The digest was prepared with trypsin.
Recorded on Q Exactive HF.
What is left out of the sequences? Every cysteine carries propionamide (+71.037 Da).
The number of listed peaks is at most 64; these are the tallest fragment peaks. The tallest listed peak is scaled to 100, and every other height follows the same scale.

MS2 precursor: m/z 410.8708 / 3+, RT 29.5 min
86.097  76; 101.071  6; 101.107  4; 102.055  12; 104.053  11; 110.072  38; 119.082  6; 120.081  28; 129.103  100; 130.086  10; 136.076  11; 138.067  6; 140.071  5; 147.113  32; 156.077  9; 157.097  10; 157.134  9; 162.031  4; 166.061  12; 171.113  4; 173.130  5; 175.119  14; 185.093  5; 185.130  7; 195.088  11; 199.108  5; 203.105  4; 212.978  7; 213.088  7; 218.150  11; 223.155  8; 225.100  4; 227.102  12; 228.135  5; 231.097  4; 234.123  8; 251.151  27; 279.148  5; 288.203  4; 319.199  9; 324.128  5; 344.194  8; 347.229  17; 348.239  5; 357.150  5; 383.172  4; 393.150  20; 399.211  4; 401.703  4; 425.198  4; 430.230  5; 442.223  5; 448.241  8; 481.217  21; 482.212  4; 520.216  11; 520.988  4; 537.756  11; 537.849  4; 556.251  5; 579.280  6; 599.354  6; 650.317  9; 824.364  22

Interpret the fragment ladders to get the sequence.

The precursor's neutral mass is 1229.591 Da, given m/z 410.8708 and charge 3+.

y ladder (C-terminus first), start = water + proton (19.018):
y1 147.113: +128.095 = K
y2 218.150: +71.037 = A
y3 319.199: +101.049 = T
y4 448.241: +129.042 = E
y5 579.280: +131.039 = M
y6 650.317: +71.037 = A
y7 824.364: +174.047 = C(+71.04)
End of the y ladder to MH+: 406.23 = a gap, not read here

The steps fix <gap 406.23>CAMETAK, where a mass stands for residues that they leave open.

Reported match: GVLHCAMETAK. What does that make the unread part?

The gap of 406.23 is GVLH, calculated 406.233.
Total: 1229.590 Da calculated, 1229.591 Da from the precursor.

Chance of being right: 0.99
Annotated peaks: 86.10 -> immonium L/I, 101.11 -> immonium K, 102.06 -> immonium E, 104.05 -> immonium M, 110.07 -> immonium H, 129.10 -> a2, 130.09 -> y1-NH3, 147.11 -> y1, 157.10 -> b2, 203.11 -> int. ET-CO, 213.09 -> int. ET-H2O, 218.15 -> y2, 223.16 -> int. LH-CO, 231.10 -> int. ET, 251.15 -> int. LH, 319.20 -> y3, 425.20 -> int. LHC, 430.23 -> y4-H2O, 448.24 -> y4, 481.22 -> y8²⁺, 537.76 -> y9²⁺, 579.28 -> y5, 650.32 -> y6, 824.36 -> y7